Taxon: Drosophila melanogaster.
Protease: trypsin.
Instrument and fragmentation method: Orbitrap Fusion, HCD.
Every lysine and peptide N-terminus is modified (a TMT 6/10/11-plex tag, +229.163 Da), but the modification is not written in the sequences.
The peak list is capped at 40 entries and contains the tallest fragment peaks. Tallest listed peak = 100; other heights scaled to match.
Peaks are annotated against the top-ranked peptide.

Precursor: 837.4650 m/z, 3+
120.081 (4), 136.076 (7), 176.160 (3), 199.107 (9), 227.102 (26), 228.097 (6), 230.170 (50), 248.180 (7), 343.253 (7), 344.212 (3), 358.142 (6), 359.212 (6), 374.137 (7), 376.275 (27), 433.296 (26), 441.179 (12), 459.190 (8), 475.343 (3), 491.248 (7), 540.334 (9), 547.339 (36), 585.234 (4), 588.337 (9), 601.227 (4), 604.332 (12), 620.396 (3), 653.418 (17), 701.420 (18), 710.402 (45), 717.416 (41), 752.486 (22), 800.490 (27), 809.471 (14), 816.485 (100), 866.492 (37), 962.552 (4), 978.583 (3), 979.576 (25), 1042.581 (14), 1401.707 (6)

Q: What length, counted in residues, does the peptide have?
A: A total of 19 residues.

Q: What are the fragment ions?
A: 376.275 = y1, 433.296 = y2, 547.339 = y3, 710.402 = y4, 809.471 = y5, 866.492 = y6, 979.576 = y7, 344.212 = b1, 491.248 = b2, 604.332 = b3, 717.416 = b4, 816.485 = b5, 1042.581 = b7, 962.552 = y7-NH3, 540.334 = b3-CH4SO, 653.418 = b4-CH4SO, 752.486 = b5-CH4SO, 978.583 = b7-CH4SO, 199.107 = int(PE-CO), 227.102 = int(PE), 358.142 = int(PEM), 459.190 = int(PEMT), 136.076 = Y immonium, 230.170 = tag ion

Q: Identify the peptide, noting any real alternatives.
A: NM(ox)IIVPEMTGSIIGVYNGK
Confidence in the match: confident

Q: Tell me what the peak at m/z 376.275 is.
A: The peak at m/z 376.275 is the ion y1, which here means the last residue (K), charge 1+.

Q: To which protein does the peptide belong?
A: 40S ribosomal protein S15 (RpS15, Q7JZW2), residues 85 to 103.

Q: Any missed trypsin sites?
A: It has none.